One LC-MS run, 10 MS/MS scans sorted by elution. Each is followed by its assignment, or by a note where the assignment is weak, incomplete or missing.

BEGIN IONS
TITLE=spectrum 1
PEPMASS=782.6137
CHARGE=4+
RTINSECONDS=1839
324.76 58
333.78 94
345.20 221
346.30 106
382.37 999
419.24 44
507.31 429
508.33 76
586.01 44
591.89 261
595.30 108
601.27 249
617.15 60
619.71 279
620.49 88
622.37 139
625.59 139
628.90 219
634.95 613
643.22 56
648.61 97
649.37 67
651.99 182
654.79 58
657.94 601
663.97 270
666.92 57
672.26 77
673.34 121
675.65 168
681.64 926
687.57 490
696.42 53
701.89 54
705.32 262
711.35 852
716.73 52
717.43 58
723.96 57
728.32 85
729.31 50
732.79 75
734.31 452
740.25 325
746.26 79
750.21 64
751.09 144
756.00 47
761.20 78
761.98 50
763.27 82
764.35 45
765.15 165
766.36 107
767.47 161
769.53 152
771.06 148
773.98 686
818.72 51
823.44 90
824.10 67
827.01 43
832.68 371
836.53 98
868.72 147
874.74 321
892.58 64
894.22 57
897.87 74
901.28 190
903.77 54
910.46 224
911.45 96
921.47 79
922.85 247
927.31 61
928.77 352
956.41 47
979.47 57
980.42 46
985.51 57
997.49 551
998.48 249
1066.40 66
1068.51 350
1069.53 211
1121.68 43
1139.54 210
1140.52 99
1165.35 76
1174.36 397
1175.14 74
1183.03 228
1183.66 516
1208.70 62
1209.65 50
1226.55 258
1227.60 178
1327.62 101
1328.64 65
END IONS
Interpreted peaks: 507.31 (y5); 622.37 (y6); 910.46 (y8); 997.49 (y9); 1068.51 (y10); 1139.54 (y11); 1226.55 (y12); 1327.62 (y13); 675.65 (y20^3+); 1183.03 (y24^2+); 928.77 (y27^3+); 345.20 (b1); 648.61 (b3); 324.76 (b3^2+); 763.27 (b4); 382.37 (b4^2+); 673.34 (b10^2+); 832.68 (b14^2+); 901.28 (b15^2+); 601.27 (b15^3+); 634.95 (b16^3+); 663.97 (b17^3+); 687.57 (b18^3+); 711.35 (b19^3+); 740.25 (b20^3+); 874.74 (b23^3+); 823.44 (b14-H2O^2+); 595.30 (y18^3+ or b15-H2O^3+); 508.33 (y5 M+1); 911.45 (y8 M+1); 998.48 (y9 M+1); 1140.52 (y11 M+1); 1227.60 (y12 M+1)
Peptide call: (tmt)-DFRN(deam)GLGNQLSSGSHTSAASQC(cam)DSASSR, highly likely, 95%
Bonds covered: 14 of 27; Protein match: Threonylcarbamoyladenosine tRNA methylthiotransferase (CDKAL1, Q5VV42); Stretches of unproven order: F2-R3, G5-N8, Q9-L10, S11-S14, Q21-C22, S24-R28

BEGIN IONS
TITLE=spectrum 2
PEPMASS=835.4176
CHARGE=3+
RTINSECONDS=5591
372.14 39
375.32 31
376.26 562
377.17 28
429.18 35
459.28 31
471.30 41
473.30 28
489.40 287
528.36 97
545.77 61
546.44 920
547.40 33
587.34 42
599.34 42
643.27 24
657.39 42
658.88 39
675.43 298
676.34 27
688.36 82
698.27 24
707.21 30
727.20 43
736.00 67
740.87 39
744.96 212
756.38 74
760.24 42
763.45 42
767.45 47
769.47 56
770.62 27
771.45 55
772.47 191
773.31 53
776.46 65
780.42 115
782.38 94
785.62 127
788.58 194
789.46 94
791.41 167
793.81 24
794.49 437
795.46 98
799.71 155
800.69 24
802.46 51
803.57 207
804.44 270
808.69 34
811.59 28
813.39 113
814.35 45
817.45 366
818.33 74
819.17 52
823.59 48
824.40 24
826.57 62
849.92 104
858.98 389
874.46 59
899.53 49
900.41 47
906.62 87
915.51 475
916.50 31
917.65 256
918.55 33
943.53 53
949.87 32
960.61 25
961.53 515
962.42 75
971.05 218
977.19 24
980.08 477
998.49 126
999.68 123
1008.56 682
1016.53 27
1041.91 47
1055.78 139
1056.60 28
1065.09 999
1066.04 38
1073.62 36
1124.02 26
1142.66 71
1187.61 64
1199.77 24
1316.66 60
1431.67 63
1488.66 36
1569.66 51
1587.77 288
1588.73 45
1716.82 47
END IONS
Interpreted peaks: 376.26 (y1); 489.40 (y2); 546.44 (y3); 675.43 (y4); 788.58 (y5); 917.65 (y6); 1073.62 (y8); 772.47 (y12^2+); 473.30 (b2); 587.34 (b3); 688.36 (b4); 817.45 (b5); 874.46 (b6); 961.53 (b7); 1187.61 (b9); 1316.66 (b10); 658.88 (b10^2+); 1431.67 (b11); 1488.66 (b12); 744.96 (b12^2+); 1587.77 (b13); 794.49 (b13^2+); 1716.82 (b14); 858.98 (b14^2+); 915.51 (b15^2+); 980.08 (b16^2+); 1008.56 (b17^2+); 1065.09 (b18^2+); 1055.78 (y8-H2O); 943.53 (b7-H2O); 785.62 (b13-H2O^2+); 849.92 (b14-H2O^2+); 906.62 (b15-H2O^2+); 971.05 (b16-H2O^2+); 528.36 (y3-H2O or y8-H2O^2+); 377.17 (y1 M+1); 547.40 (y3 M+1); 676.34 (y4 M+1); 818.33 (b5 M+1); 918.55 (y6 M+1); 962.42 (b7 M+1); 1056.60 (y8-H2O M+1); 1588.73 (b13 M+1)
Peptide call: (tmt)-NENTEGSPQ(deam)EDGVELEGLK(tmt), almost certain, 98%
Bonds covered: 16 of 18; Protein match: DNA topoisomerase 2-alpha (TOP2A, P11388); Stretches of unproven order: N1-E2, P8-Q9

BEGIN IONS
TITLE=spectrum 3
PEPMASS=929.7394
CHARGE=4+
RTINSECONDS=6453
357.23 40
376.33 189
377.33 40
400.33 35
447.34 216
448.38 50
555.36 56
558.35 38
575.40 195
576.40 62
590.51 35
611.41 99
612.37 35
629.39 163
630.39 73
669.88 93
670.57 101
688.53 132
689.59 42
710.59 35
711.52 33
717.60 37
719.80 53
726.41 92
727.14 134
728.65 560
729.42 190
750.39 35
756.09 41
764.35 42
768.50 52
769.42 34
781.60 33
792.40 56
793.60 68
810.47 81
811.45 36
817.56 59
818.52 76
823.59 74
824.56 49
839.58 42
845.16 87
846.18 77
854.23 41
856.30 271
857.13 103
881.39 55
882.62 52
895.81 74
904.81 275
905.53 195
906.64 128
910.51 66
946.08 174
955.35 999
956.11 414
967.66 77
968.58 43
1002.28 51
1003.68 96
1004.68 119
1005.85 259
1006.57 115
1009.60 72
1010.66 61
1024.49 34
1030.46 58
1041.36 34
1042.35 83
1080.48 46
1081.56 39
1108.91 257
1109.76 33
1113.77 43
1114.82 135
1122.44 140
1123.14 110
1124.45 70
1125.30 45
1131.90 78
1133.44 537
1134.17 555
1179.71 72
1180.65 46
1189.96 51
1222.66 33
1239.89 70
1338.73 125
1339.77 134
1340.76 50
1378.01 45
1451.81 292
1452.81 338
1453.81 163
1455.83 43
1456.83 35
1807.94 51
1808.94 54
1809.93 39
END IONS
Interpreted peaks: 376.33 (y1); 447.34 (y2); 575.40 (y3); 688.53 (y4); 817.56 (y5); 1455.83 (y11); 728.65 (y11^2+); 856.30 (y14^2+); 955.35 (y16^2+); 1005.85 (y17^2+); 1133.44 (y20^2+); 629.39 (b6); 726.41 (b7); 839.58 (b8); 967.66 (b9); 1338.73 (b13); 669.88 (b13^2+); 1451.81 (b14); 1807.94 (b18); 904.81 (b18^2+); 1003.68 (b20^2+); 1179.71 (b24^2+); 558.35 (y3-NH3); 670.57 (y4-H2O); 1222.66 (b12-NH3); 845.16 (b17-H2O^2+); 377.33 (y1 M+1); 448.38 (y2 M+1); 576.40 (y3 M+1); 630.39 (b6 M+1); 689.59 (y4 M+1); 968.58 (b9 M+1); 1456.83 (y11 M+1); 1808.94 (b18 M+1)
Peptide call: TQPSSQPLQSGQVLPSATPTPSAPPTSQQELQAK(tmt), almost certain, 99%
Bonds covered: 16 of 33; Protein match: Nuclear receptor coactivator 5 (NCOA5, Q9HCD5); Stretches of unproven order: T1-Q6, S10-V13, P15-A17, P19-T20, P21-A23, P25-Q29

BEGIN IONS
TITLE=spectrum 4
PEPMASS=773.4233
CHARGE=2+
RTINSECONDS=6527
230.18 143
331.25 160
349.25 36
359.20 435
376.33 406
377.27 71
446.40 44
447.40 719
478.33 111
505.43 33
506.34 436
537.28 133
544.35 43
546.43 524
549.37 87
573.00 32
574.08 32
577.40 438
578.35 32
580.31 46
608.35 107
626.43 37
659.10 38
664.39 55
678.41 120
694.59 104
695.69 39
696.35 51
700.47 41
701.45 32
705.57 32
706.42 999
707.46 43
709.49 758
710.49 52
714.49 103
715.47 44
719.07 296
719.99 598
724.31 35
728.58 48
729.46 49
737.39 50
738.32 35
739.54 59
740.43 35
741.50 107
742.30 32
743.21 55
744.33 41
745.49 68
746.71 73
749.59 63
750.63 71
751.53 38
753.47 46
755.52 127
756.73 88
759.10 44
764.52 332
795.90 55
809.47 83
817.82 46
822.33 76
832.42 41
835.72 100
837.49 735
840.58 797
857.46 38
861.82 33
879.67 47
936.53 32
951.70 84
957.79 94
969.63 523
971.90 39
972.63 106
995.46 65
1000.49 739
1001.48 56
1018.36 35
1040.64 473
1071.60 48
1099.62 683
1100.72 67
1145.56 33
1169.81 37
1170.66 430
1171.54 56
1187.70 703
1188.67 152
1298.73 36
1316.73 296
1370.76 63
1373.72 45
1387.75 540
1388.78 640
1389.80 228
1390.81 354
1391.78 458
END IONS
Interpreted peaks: 376.33 (y1); 447.40 (y2); 546.43 (y3); 709.49 (y4); 840.58 (y5); 969.63 (y6); 1040.64 (y7); 1187.70 (y8); 359.20 (b1); 506.34 (b2); 577.40 (b3); 706.42 (b4); 837.49 (b5); 1000.49 (b6); 1099.62 (b7); 1170.66 (b8); 331.25 (a1); 478.33 (a2); 549.37 (a3); 678.41 (a4); 809.47 (a5); 972.63 (a6); 1071.60 (a7); 764.52 (parent-H2O^2+); 377.27 (y1 M+1); 578.35 (b3 M+1); 707.46 (b4 M+1); 710.49 (y4 M+1); 1001.48 (b6 M+1); 1100.72 (b7 M+1); 1171.54 (b8 M+1); 1188.67 (y8 M+1)
Peptide call: (tmt)-Q(deam)FAEMYVAK(tmt), almost certain, 99%
Bonds covered: 8 of 8; Protein match: Elongation factor 2 (EEF2, P13639); Stretches of unproven order: none

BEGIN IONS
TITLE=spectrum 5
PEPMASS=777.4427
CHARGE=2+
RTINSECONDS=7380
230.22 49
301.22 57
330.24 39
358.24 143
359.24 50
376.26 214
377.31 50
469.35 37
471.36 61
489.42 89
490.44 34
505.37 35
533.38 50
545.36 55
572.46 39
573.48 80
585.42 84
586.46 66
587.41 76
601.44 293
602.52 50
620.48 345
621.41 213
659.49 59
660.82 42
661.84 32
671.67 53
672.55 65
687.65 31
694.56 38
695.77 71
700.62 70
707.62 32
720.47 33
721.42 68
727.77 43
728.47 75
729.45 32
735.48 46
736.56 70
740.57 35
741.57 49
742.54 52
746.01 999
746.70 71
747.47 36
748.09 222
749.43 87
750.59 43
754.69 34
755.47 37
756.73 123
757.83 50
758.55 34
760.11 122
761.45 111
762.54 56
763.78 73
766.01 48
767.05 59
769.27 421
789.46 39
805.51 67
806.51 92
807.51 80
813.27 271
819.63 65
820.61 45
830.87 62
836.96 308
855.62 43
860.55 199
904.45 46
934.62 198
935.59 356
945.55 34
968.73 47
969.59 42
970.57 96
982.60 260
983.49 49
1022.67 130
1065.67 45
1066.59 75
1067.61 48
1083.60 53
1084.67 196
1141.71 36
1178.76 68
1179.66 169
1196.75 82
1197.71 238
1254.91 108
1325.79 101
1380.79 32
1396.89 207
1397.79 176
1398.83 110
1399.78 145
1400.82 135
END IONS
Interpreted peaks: 376.26 (y1); 489.42 (y2); 620.48 (y3); 735.48 (y4); 806.51 (y5); 1083.60 (y7); 1196.75 (y8); 358.24 (b1); 585.42 (b3); 819.63 (b5); 934.62 (b6); 789.46 (y5-NH3); 1066.59 (y7-NH3); 1179.66 (y8-NH3); 330.24 (a1); 720.47 (a4); 769.27 (parent-NH3^2+); 377.31 (y1 M+1); 490.44 (y2 M+1); 1067.61 (y7-NH3 M+1)
Peptide call: (tmt)-QLNYADMLK(tmt), almost certain, 99%
Bonds covered: 8 of 8; Protein match: Cytoplasmic dynein 1 heavy chain 1 (DYNC1H1, Q14204); Stretches of unproven order: none

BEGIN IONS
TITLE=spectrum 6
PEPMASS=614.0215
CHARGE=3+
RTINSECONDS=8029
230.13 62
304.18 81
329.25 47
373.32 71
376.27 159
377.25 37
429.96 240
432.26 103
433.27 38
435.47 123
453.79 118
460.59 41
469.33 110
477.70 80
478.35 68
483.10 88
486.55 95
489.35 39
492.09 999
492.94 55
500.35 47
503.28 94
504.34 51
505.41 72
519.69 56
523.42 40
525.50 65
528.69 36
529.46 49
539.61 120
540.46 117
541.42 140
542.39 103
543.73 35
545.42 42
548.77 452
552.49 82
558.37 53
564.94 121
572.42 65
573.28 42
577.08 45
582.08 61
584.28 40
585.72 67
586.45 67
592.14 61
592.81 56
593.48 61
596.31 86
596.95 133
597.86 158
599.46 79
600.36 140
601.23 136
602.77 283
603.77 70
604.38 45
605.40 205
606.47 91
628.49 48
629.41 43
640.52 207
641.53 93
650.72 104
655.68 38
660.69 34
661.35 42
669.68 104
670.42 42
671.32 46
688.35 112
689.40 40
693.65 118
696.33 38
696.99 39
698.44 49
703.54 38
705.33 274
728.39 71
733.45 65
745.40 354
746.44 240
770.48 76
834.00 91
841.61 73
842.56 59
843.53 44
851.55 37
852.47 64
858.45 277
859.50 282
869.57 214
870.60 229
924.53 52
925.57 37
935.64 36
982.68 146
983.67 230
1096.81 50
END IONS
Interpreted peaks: 304.18 (y2); 432.26 (y3); 503.28 (y4); 745.40 (y6); 858.45 (y7); 429.96 (y7^2+); 486.55 (y8^2+); 329.25 (b1); 541.42 (b3); 640.52 (b4); 869.57 (b6); 982.68 (b7); 492.09 (b7^2+); 548.77 (b8^2+); 669.68 (b10^2+); 728.39 (y6-NH3); 523.42 (b3-H2O); 851.55 (b6-H2O); 539.61 (b8-H2O^2+); 433.27 (y3 M+1); 641.53 (b4 M+1)
Peptide call: (tmt)-VVLVNN(deam)ILQNAQER, more likely than not, 65%; or (tmt)-VVLVN(deam)NILQNAQER, less likely, 30%
The doubt is over which residue is modified.
Protein match: SNARE-associated protein Snapin (SNAPIN, O95295)

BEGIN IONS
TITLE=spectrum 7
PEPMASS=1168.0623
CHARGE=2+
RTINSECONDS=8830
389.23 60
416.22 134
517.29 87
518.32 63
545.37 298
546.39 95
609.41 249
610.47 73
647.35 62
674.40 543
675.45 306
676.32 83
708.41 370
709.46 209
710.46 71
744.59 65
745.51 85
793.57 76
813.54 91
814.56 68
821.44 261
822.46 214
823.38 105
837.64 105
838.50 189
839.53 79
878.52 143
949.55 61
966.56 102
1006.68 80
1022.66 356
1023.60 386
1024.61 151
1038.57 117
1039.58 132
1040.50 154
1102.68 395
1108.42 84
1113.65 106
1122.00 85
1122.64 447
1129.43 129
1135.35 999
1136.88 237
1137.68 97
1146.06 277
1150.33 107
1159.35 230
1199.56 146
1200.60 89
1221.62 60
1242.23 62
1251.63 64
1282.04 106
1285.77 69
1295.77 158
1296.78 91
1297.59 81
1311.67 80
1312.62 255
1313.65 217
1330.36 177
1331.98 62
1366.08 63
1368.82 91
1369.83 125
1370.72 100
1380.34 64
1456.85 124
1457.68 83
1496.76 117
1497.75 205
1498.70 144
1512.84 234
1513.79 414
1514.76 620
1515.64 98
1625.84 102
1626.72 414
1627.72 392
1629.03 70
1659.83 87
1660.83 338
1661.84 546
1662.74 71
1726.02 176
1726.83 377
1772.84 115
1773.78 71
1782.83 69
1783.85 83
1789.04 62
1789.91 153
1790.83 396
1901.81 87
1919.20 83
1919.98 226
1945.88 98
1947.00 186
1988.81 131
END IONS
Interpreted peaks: 389.23 (y3); 609.41 (y5); 708.41 (y6); 837.64 (y7); 966.56 (y8); 1023.60 (y9); 1456.85 (y12); 1513.79 (y13); 1660.83 (y14); 1789.91 (y15); 416.22 (b2); 545.37 (b3); 674.40 (b4); 821.44 (b5); 878.52 (b6); 1038.57 (b7); 1311.67 (b9); 1368.82 (b10); 1497.75 (b11); 1626.72 (b12); 1782.83 (b14); 1945.88 (b15); 949.55 (y8-NH3); 1772.84 (y15-NH3); 517.29 (a3); 793.57 (a5); 546.39 (b3 M+1); 610.47 (y5 M+1); 675.45 (b4 M+1); 709.46 (y6 M+1); 1024.61 (y9 M+1); 1457.68 (y12 M+1); 1498.70 (b11 M+1); 1627.72 (b12 M+1); 1773.78 (y15-NH3 M+1); 1783.85 (b14 M+1)
Peptide call: (tmt)-VSEEFGC(cam)C(cam)LGQ(deam)EVGYTIR isolated at M+1, highly likely, 90%
Bonds covered: 13 of 17; Protein match: ATP-dependent RNA helicase DHX8 (DHX8, Q14562); Stretches of unproven order: V1-S2, C8-L9, T16-R18

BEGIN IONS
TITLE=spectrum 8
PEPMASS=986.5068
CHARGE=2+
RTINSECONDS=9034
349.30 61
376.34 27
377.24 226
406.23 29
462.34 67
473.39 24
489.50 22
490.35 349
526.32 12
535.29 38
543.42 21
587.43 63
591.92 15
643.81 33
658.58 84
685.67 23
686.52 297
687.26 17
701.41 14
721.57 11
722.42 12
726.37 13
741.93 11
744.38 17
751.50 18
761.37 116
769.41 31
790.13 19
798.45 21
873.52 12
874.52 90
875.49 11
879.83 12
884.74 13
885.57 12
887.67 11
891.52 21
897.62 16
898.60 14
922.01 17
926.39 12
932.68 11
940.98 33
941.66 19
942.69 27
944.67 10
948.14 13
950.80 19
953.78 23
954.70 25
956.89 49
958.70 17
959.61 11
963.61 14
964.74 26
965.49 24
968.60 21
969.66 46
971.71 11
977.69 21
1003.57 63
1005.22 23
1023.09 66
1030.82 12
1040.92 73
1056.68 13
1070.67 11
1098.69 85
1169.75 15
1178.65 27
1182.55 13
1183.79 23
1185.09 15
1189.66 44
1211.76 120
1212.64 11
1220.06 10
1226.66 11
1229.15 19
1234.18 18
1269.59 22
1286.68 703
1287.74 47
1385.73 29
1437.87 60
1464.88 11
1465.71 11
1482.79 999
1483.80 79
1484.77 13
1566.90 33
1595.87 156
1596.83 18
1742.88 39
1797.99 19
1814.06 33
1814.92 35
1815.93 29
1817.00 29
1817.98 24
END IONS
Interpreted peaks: 406.23 (y3); 535.29 (y4); 761.37 (y6); 874.52 (y7); 1003.57 (y8); 1189.66 (y10); 1286.68 (y11); 643.81 (y11^2+); 1385.73 (y12); 1482.79 (y13); 1595.87 (y14); 798.45 (y14^2+); 377.24 (b1); 490.35 (b2); 587.43 (b3); 686.52 (b4); 969.66 (b7); 1098.69 (b8); 1211.76 (b9); 1437.87 (b11); 1566.90 (b12); 1797.99 (b14); 1269.59 (y11-NH3); 473.39 (b2-NH3); 349.30 (a1); 462.34 (a2); 658.58 (a4); 1183.79 (a9); 977.69 (parent-H2O^2+); 875.49 (y7 M+1); 1212.64 (b9 M+1); 1287.74 (y11 M+1); 1483.80 (y13 M+1); 1596.83 (y14 M+1)
Peptide call: (tmt)-FLPVPGEELPEEC(cam)AR, almost certain, 99%
Bonds covered: 11 of 14; Protein match: Clustered mitochondria protein homolog (CLUH, O75153); Stretches of unproven order: G6-E7, P10-E11, C13-A14

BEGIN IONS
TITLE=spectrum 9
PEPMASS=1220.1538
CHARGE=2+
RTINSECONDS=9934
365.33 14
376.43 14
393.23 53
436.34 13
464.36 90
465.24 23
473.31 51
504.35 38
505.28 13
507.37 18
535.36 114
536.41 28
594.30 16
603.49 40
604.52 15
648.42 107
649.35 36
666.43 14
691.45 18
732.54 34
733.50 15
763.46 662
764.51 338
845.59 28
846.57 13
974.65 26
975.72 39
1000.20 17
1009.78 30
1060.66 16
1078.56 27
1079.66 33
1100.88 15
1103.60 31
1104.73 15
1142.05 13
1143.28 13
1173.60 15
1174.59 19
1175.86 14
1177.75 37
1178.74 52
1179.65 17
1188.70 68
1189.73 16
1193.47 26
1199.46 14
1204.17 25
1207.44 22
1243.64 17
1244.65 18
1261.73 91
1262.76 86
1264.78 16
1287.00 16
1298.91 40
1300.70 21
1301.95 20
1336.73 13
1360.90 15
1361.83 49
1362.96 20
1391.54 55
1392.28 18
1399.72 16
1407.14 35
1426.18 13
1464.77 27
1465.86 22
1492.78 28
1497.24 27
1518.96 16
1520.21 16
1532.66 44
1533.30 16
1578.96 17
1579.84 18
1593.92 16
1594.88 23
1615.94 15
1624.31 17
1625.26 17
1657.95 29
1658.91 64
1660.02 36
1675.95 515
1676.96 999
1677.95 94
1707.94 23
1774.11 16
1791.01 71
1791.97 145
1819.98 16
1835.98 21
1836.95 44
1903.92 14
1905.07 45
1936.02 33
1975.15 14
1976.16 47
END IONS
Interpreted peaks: 504.35 (y2); 603.49 (y3); 732.54 (y4); 845.59 (y5); 974.65 (y6); 1103.60 (y7); 1261.73 (y9); 1675.95 (y13); 1791.01 (y14); 393.23 (b1); 464.36 (b2); 535.36 (b3); 648.42 (b4); 763.46 (b5); 1078.56 (b8); 1177.75 (b9); 1464.77 (b12); 1835.98 (b15); 1657.95 (y13-H2O); 1658.91 (y13-NH3); 465.24 (b2 M+1); 505.28 (y2 M+1); 536.41 (b3 M+1); 604.52 (y3 M+1); 649.35 (b4 M+1); 733.50 (y4 M+1); 764.51 (b5 M+1); 846.57 (y5 M+1); 1104.73 (y7 M+1); 1262.76 (y9 M+1); 1465.86 (b12 M+1); 1660.02 (y13-NH3 M+1)
Peptide call: (tmt)-YAAIDPSMVSAEELEVQK(tmt) isolated at M+1, almost certain, 99%
Bonds covered: 13 of 17; Protein match: Maspardin (SPG21, Q9NZD8); Stretches of unproven order: P6-M8, S10-A11, Q17-K18

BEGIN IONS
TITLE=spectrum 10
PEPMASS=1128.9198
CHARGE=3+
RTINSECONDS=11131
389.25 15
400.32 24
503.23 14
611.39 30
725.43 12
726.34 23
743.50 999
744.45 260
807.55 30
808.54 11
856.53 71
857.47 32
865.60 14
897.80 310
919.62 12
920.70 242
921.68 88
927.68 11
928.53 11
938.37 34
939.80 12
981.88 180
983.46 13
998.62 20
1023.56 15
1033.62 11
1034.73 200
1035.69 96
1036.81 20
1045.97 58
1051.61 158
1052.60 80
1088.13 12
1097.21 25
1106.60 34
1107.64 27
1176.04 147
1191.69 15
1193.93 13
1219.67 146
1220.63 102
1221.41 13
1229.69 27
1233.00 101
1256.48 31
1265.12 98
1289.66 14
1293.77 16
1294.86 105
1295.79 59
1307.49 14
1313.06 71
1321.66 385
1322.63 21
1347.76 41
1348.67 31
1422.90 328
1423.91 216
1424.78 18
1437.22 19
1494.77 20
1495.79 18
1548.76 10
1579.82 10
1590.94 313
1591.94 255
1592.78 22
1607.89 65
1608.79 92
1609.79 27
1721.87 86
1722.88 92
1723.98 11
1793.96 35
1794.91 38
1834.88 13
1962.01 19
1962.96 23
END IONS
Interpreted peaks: 743.50 (y6); 856.53 (y7); 998.62 (y9); 1793.96 (y16); 897.80 (y16^2+); 1962.01 (y18); 981.88 (y18^2+); 1045.97 (y19^2+); 1176.04 (y21^2+); 1233.00 (y22^2+); 611.39 (b4); 807.55 (b6); 920.70 (b7); 1034.73 (b8); 1294.86 (b10); 1229.69 (b21^2+); 1265.12 (b22^2+); 1321.66 (b23^2+); 1256.48 (b22-H2O^2+); 744.45 (y6 M+1); 808.54 (b6 M+1); 857.47 (y7 M+1); 921.68 (b7 M+1); 1035.69 (b8 M+1); 1295.79 (b10 M+1); 1794.91 (y16 M+1); 1962.96 (y18 M+1)
Peptide call: (tmt)-AVPNPVINPYQ(deam)PAPPSGYFM(ox)AAIPQTQNR, more likely than not, 65%; or (tmt)-AVPNPVIN(deam)PYQPAPPSGYFM(ox)AAIPQTQNR, less likely, 20%
Protein match: Polyadenylate-binding protein 1 (PABPC1, P11940)

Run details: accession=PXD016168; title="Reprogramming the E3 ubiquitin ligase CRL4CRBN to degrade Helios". The biological source of the sample is Homo sapiens. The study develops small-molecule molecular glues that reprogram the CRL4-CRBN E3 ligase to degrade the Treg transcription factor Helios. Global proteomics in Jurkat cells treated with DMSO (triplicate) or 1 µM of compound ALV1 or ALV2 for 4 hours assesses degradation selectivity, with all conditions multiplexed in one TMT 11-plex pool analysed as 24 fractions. Experimental condition: run type: fraction series; strain: Jurkat; material: cells; health: T-cell acute lymphoblastic leukemia cell line; time: 4 hours; tmt channels: vehicle (DMSO) x3, ALV1 1 µM, ALV2 1 µM; fraction: 11. Proteolysis was carried out with trypsin. Which instrument and fragmentation? Orbitrap Fusion Lumos and CID. The fragment scans are low resolution (about ±0.5 m/z).